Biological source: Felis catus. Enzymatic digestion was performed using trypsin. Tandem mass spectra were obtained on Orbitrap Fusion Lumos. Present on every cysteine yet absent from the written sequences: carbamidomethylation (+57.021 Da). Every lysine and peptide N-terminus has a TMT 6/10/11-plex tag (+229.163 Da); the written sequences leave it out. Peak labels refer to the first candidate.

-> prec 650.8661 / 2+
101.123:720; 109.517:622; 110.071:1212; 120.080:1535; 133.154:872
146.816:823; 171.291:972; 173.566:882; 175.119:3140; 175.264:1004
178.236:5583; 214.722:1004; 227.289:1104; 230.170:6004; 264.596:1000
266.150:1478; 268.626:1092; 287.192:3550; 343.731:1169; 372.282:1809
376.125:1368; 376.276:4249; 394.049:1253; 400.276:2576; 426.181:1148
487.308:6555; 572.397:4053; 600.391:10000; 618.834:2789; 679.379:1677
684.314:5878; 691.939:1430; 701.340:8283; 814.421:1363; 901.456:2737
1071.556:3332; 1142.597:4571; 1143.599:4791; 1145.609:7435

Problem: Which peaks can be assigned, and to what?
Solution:
600.391  b4
701.340  y6
487.308  b3
230.170  tag ion
684.314  y6-NH3
572.397  a4
287.192  b1
175.119  y1
901.456  y8
400.276  b2
372.282  a2
266.150  int. PPA
814.421  y7
426.181  int. PPAC

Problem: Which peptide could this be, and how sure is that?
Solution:
#1 GLSLPPACTR (99%)

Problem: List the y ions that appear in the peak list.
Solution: y1, y6, y7 and y8.

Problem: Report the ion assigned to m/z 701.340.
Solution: The m/z 701.340 peak is y6, meaning the last 6 residues (PPACTR), charge 1+.

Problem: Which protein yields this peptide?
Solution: Creatine kinase U-type, mitochondrial (CKMT1B, A0ABI8ACP1), residues 294 to 303 (shared; other genes: 1).